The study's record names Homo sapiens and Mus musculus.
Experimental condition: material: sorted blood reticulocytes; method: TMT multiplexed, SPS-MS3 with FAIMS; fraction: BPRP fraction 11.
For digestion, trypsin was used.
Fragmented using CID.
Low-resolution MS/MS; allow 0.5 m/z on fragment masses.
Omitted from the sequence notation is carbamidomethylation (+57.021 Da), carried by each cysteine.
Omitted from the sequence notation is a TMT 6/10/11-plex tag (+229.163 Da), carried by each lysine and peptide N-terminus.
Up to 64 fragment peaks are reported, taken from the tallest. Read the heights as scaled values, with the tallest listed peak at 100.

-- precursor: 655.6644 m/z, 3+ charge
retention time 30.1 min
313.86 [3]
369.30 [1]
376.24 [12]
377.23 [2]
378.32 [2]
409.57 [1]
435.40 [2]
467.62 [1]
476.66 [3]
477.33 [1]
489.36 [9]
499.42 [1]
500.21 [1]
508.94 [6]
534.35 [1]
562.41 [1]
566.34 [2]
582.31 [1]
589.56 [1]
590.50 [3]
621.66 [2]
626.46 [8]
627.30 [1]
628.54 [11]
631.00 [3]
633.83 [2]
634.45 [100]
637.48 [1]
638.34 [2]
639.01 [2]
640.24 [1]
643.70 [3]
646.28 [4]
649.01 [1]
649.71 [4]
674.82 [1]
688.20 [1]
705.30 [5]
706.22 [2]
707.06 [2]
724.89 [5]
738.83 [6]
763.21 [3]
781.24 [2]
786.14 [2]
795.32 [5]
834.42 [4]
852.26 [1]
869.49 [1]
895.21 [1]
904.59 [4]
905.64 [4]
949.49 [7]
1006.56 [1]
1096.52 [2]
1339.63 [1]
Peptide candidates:
- FNVDEDM[Oxidation]NEHIK: 99%
PTMs: oxidation on M7 | Theoretical neutral mass: 1963.9715 Da | Error: -0.1 ppm | Bond coverage: 8 of 11 | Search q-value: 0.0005 | Protein match: S-adenosylmethionine-dependent nucleotide dehydratase RSAD2 (Rsad2, Q8CBB9) | Residues: 228-239 | Neutral mass: 1963.971 Da | Order taken from the database: F1-V3, N8-E9
Fragment assignments: 313.86 [y3(2+)] | 376.24 [y1] | 489.36 [y2] | 508.94 [y6(2+)] | 590.50 [b3] | 626.46 [y3] | 627.30 [y3 13C] | 631.00 [y8(2+)] | 649.71 [prec-18(3+)] | 705.30 [b4] | 706.22 [b4 13C] | 738.83 [b10(2+)] | 834.42 [b5] | 949.49 [b6] | 1096.52 [b7]